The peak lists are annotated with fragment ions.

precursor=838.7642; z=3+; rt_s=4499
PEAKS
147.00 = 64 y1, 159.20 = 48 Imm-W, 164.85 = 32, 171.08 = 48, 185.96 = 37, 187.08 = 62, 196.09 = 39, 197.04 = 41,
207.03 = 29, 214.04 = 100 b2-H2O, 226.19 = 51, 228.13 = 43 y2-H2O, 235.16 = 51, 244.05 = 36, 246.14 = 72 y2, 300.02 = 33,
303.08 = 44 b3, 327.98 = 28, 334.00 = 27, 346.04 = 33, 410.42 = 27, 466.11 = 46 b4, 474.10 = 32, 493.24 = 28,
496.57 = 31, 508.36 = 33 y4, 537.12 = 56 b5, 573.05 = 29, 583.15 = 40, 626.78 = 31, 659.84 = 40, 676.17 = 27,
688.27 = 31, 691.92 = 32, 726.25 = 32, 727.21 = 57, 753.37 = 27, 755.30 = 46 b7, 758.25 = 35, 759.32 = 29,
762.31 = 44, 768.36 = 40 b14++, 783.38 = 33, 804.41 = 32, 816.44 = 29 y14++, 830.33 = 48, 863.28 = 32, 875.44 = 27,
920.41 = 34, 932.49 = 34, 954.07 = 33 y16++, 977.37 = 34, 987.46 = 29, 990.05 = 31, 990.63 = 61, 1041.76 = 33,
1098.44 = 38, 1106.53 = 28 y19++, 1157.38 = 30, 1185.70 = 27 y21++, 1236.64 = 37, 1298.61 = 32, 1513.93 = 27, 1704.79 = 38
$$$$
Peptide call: [+57.0215]-SSAYAAFQNRPPSTWLTAYVVK
Confidence: high, 90%
Calculated mass: 2513.2703 Da
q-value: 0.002
Measured neutral mass: 2513.271 Da

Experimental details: Proteins were proteolysed with trypsin. The data were collected using HCD fragmentation. Fragment masses are of low resolution, good to about 0.5 m/z.